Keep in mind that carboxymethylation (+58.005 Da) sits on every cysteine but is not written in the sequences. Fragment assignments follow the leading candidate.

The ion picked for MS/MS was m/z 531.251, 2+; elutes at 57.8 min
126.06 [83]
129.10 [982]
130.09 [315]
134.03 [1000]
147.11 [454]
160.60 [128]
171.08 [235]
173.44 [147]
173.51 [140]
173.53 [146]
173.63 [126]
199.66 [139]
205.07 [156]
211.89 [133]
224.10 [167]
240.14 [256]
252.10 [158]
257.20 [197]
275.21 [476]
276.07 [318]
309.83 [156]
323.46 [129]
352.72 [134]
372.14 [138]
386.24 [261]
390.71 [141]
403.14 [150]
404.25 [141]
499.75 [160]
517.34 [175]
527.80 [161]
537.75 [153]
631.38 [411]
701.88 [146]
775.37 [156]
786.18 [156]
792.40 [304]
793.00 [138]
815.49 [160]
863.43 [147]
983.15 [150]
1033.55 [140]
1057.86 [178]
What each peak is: 129.10 = y1-H2O, 130.09 = y1-NH3, 147.11 = y1, 171.08 = a2, 252.10 = b3-H2O, 257.20 = y2-H2O, 275.21 = y2, 386.24 = y3-H2O, 404.25 = y3, 517.34 = y4, 631.38 = y5, 775.37 = y6-NH3, 792.40 = y6, 863.43 = y7
Likeliest peptide: (-17.03)-QSACNLEKK - 99%
Modified residues: cyclisation to pyroglutamate on the N-terminus; Molecular formula: C43H72N12O17S; Monoisotopic mass: 1060.4859 Da; Share of listed intensity explained: 45%; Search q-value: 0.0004; Protein: Myosin-9 (MYH9, P35579); Residues: 1434-1442

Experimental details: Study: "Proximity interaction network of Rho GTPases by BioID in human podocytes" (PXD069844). Sample source (organism): Homo sapiens. Recorded for this sample: material: immortalized podocytes, streptavidin pulldown; treatment: BioID bait Cdc42; genotype: nucleotide-free mutant. Proteins were digested with trypsin. The spectra were recorded on Orbitrap Fusion.